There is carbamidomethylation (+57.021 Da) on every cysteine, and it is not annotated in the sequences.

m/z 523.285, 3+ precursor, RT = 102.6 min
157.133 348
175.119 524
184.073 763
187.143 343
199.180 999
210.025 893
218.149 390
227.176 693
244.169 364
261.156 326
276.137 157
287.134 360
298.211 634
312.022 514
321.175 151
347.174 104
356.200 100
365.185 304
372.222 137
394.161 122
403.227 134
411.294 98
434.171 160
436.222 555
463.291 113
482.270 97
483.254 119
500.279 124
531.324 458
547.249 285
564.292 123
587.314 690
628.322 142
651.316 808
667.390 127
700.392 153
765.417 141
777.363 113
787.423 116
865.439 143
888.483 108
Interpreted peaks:
- 218.149: y2 +KA
- 365.185: y3 +M(ox)
- 436.222: y4 +A
- 564.292: y5 +Q
- 651.316: y6 +S
- 865.439: y8 +TI
- 227.176: b2 +LL
- 298.211: b3 +A
- 411.294: b4 +L
- 347.174: y3-H2O
- 372.222: y4-CH4SO
- 500.279: y5-CH4SO
- 547.249: y5-NH3
- 587.314: y6-CH4SO
- 199.180: a2
- 287.134: internal SQA
- 394.161: internal YET
- 434.171: internal SQAM(ox)
Peptide: LLALYETISQAM(ox)KA - 0.99
Modifications: oxidation on M12
Explained intensity: 52%
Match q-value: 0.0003
Observed mass: 1566.833 Da
Order not shown by the fragments: Y5-E6, T7-I8, K13-A14

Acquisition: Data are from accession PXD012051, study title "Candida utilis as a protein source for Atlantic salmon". The biological source of the sample is Salmo salar. Recorded for this sample: material: blood plasma. Peptides were produced with trypsin as the protease. The mass spectrometer was Q Exactive.